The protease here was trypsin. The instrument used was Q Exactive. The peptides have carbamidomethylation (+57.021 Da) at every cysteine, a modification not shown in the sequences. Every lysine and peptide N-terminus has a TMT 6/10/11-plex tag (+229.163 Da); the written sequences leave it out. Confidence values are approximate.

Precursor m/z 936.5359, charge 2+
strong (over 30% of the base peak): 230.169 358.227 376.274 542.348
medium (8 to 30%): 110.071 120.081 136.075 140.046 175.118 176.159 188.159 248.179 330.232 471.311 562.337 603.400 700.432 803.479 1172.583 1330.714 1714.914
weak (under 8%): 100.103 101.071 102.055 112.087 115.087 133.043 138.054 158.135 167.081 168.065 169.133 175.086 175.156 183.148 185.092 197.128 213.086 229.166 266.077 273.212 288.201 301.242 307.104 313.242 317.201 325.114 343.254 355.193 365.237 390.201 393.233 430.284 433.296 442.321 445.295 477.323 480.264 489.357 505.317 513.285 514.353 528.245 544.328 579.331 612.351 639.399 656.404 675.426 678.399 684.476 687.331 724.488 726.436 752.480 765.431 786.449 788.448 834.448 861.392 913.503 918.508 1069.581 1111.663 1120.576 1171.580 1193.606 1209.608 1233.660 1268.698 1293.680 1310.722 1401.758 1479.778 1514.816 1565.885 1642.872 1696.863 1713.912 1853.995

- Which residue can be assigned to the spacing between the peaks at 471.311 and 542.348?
  It works out to 71.037, which fits alanine (A) (residue mass 71.037).

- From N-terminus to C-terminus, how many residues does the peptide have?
  12 residues.

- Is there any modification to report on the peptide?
  Modified: yes (oxidation on W6).

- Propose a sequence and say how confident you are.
  1. QLAPIW(+15.99)DQLGEK - 90%

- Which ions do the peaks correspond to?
  m/z 230.17: whole tag
m/z 376.27: y(1)
m/z 542.35: b(3)
m/z 358.23: b(1)
m/z 471.31: b(2)
m/z 1330.71: y(9)
m/z 562.34: y(3)
m/z 803.48: y(5)
m/z 330.23: a(1)
m/z 918.51: y(6)
m/z 1401.76: y(10)
m/z 1120.58: y(7)
m/z 675.43: y(4)
m/z 752.48: b(5)
m/z 1069.58: b(7)
m/z 786.45: y(5)-NH3
m/z 505.32: y(2)
m/z 101.07: imm. Q
m/z 514.35: a(3)
m/z 544.33: y(3)-H2O
m/z 724.49: a(5)
m/z 639.40: b(4)
m/z 528.25: internal-PIW(+15.99)D
m/z 102.06: imm. E
m/z 1233.66: y(8)
m/z 1310.72: b(9)

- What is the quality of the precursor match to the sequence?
  Using the theoretical m/z of 936.5352, one obtains an error of +0.7 ppm.

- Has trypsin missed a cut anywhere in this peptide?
  There are none.

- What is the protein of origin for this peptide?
  Protein disulfide-isomerase (NEMVEDRAFT_v1g118540, A7SHH5), residues 399 to 410.